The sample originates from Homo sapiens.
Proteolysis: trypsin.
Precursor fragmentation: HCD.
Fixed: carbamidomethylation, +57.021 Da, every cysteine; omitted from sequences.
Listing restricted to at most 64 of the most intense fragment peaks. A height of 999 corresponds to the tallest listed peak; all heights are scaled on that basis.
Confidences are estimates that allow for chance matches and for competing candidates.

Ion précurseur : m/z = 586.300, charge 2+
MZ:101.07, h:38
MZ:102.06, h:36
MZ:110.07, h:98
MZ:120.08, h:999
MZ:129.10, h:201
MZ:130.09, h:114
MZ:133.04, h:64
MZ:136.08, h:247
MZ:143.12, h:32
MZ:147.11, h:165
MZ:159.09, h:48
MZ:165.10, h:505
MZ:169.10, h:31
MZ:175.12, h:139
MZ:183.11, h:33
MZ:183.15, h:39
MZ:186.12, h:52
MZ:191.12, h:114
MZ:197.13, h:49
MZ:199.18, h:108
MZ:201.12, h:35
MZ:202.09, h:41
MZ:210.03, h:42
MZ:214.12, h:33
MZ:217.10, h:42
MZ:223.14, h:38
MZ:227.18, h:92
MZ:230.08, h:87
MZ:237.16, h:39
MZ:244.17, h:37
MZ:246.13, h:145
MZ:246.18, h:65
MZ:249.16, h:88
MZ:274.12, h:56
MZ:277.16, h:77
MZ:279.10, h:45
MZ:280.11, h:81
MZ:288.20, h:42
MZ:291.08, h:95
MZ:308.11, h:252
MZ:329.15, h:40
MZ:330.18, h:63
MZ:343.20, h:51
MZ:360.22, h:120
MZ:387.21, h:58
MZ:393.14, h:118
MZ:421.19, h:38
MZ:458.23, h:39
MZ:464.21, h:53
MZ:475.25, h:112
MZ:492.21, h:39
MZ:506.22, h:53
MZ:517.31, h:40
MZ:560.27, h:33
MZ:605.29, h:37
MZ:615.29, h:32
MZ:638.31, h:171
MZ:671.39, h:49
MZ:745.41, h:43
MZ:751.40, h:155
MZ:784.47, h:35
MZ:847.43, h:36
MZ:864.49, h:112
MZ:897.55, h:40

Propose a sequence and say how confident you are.
FCLLYDNVK
Probability correct: 90%
Runners-up: n/a

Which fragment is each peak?
y1 at 147.11, y2 at 246.18, y3 at 360.22, y4 at 475.25, y5 at 638.31, y6 at 751.40, y7 at 864.49, b2 at 308.11, b3 at 421.19, y1-H2O at 129.10, y1-NH3 at 130.09, y3-NH3 at 343.20, y4-NH3 at 458.23, a2 at 280.11, int(NV-CO) at 186.12, int(LL-CO) at 199.18, int(NV) at 214.12, int(LL) at 227.18, int(DN) at 230.08, int(CL-CO) at 246.13, int(LY-CO) at 249.16, int(CL) at 274.12, int(LY) at 277.16, int(YD) at 279.10, int(DNV) at 329.15, int(CLL) at 387.21, int(YDN) at 393.14, int(YDNV) at 492.21, int(LYDN) at 506.22, imm. F at 120.08, imm. C(cam) at 133.04, imm. Y at 136.08